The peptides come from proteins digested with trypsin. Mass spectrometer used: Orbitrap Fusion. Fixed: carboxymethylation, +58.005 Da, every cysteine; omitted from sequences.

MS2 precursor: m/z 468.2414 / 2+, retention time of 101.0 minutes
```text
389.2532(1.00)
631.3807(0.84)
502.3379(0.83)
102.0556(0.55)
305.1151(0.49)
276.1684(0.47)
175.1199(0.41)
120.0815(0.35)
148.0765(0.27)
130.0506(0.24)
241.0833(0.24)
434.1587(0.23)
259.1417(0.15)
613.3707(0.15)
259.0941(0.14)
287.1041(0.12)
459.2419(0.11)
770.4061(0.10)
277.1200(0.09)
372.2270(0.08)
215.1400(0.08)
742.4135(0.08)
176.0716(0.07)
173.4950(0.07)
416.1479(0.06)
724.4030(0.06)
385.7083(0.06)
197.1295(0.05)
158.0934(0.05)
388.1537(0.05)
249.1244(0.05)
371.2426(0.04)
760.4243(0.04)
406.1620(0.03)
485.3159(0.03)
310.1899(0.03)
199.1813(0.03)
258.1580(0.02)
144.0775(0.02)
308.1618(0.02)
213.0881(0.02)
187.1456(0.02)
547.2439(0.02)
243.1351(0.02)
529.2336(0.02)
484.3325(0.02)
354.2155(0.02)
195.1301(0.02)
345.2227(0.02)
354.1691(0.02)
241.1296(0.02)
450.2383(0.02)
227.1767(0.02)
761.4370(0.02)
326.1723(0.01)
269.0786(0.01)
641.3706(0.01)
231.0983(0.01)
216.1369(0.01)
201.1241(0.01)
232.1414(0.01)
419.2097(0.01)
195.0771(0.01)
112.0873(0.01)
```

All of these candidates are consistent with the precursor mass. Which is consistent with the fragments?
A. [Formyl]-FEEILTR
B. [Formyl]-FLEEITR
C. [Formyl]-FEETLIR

A

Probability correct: 0.90
Peak labels:
389.2532 y3
631.3807 y5
502.3379 y4
102.0556 imm(E)
305.1151 b2
276.1684 y2
175.1199 y1
120.0815 imm(F)
148.0765 a1
241.0833 int(EE-H2O)
434.1587 b3
259.1417 y2-NH3
613.3707 y5-H2O
259.0941 int(EE)
287.1041 b2-H2O
459.2419 precursor-H2O++
277.1200 a2
372.2270 y3-NH3
215.1400 int(LT)
742.4135 y6-H2O
176.0716 b1
416.1479 b3-H2O
197.1295 int(LT-H2O)
158.0934 y1-NH3
371.2426 y3-H2O
760.4243 y6
406.1620 a3
485.3159 y4-NH3
199.1813 int(IL-CO)
258.1580 y2-H2O
187.1456 int(LT-CO)
547.2439 b4
243.1351 int(EI)
529.2336 b4-H2O
484.3325 y4-H2O
227.1767 int(IL)
231.0983 int(EE-CO)
112.0873 imm(R-NH3)